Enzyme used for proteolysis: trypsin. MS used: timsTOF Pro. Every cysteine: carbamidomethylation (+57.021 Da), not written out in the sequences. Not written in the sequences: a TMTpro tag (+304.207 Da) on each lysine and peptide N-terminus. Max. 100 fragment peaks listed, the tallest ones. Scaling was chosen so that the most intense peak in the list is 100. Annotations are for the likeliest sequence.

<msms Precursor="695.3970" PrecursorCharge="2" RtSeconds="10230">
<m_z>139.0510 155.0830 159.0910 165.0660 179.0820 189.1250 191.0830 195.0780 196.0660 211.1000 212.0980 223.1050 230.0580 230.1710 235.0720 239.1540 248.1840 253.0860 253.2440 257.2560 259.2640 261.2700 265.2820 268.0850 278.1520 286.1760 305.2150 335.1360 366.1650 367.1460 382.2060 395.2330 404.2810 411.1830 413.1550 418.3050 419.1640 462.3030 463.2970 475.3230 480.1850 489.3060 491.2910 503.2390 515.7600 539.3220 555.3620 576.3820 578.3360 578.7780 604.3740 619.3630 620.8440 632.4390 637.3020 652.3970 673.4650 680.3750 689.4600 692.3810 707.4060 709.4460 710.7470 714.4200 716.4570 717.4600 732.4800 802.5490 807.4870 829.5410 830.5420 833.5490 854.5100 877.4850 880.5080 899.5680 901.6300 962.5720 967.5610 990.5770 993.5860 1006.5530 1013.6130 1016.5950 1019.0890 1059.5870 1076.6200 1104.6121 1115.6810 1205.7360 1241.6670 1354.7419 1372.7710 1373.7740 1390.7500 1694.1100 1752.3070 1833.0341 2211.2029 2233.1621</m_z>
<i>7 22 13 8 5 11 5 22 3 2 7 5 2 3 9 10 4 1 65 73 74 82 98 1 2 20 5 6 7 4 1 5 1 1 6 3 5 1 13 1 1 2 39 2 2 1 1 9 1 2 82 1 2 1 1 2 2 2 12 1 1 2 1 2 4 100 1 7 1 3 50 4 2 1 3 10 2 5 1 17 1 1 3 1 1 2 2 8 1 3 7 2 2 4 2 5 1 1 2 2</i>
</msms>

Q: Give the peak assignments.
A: 189.1250 (y2 +GL); 286.1760 (y3 +P); 491.2910 (b1 +W); 604.3740 (b2 +L); 717.4600 (b3 +L); 830.5420 (b4 +L); 990.5770 (b5 +C); 1104.6121 (b6 +N); 382.2060 (y4-H2O); 1241.6670 (b8-NH3); 463.2970 (a1); 576.3820 (a2); 689.4600 (a3); 802.5490 (a4); 962.5720 (a5); 1076.6200 (a6); 159.0910 (imm. W); 305.2150 (whole tag)

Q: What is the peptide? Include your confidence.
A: WLLLCNPGL
Conf.: 99%

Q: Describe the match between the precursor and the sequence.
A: Theory gives m/z 695.3978; the error is then -1.2 ppm.

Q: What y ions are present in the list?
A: y2 and y3.